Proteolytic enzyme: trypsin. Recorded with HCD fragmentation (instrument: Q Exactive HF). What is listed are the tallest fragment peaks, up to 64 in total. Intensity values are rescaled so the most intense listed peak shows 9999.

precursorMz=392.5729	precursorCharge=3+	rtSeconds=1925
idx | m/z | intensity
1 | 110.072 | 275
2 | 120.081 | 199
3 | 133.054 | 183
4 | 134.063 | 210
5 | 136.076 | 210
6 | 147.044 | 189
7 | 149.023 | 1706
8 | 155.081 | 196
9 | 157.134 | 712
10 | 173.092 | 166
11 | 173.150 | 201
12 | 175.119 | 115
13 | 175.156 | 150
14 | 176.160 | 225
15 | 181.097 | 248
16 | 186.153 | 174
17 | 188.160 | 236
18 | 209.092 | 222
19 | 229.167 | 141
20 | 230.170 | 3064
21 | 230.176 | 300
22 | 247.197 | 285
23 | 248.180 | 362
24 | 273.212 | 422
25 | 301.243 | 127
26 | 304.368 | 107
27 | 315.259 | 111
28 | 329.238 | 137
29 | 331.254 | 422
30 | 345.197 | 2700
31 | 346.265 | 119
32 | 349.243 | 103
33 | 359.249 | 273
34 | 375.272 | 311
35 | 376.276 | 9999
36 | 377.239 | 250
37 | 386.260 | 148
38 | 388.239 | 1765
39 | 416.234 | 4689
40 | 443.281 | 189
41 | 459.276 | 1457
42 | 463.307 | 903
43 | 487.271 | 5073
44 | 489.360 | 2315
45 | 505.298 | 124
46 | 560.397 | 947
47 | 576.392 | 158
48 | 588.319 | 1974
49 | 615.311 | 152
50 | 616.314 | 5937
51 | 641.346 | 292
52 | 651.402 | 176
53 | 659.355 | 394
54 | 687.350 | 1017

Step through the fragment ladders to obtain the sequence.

The precursor ion at m/z 392.5729 carries charge 3+, so its neutral mass is 1174.697 Da.

y series, reading in from the C-terminus, initial value water plus a proton (19.018):
y1 376.276: +357.258 = K(+229.16)
y2 489.360: +113.084 = L/I
y3 560.397: +71.037 = A
MH+ minus the last y ion: 615.31 = unidentified residues

The b-ion series, read from the N-terminus, with a start of 1.007 (one proton):
b1 345.197: +344.190 = D with the terminal +229.16
b2 416.234: +71.037 = A
b3 487.271: +71.037 = A
b4 616.314: +129.043 = E
b5 687.350: +71.036 = A
MH+ less water exceeds the last b ion by 470.34, corresponding to a gap that could be K(+229.16) + L/I

Assigned peptide [TMT6plex]-DAAEAIK[TMT6plex], theoretical mass 1174.696 Da. These steps cannot tell L from I.

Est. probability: 0.99
Labelled peaks:
* 376.276 = y1
* 489.360 = y2
* 560.397 = y3
* 345.197 = b1
* 416.234 = b2
* 487.271 = b3
* 616.314 = b4
* 687.350 = b5
* 359.249 = y1-NH3
* 388.239 = a2
* 459.276 = a3
* 588.319 = a4
* 659.355 = a5
* 230.170 = tag ion